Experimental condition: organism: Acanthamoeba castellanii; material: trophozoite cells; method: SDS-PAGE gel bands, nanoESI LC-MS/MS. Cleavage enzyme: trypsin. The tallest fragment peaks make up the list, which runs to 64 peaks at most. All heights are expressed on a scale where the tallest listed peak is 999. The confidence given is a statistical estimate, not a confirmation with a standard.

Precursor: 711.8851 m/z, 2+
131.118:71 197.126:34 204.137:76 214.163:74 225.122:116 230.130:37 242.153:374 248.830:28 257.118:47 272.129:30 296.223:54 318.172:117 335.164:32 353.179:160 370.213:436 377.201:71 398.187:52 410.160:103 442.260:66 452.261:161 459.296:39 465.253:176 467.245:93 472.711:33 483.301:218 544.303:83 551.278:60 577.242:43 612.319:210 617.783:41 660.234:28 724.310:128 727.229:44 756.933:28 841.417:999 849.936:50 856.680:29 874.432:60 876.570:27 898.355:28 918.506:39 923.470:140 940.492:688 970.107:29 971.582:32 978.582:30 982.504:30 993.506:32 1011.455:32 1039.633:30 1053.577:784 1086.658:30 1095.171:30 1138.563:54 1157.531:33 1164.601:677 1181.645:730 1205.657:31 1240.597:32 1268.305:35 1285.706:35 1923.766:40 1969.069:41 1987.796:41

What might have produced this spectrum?
IQQLVTQFFNGK, 0.99

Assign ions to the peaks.
204.137 -> y2, 225.122 -> b2-NH3, 242.153 -> b2, 318.172 -> y3, 353.179 -> b3-NH3, 370.213 -> b3, 465.253 -> y4, 483.301 -> b4, 612.319 -> y5, 841.417 -> y7, 923.470 -> y8-NH3, 940.492 -> y8, 1053.577 -> y9, 1164.601 -> y10-NH3, 1181.645 -> y10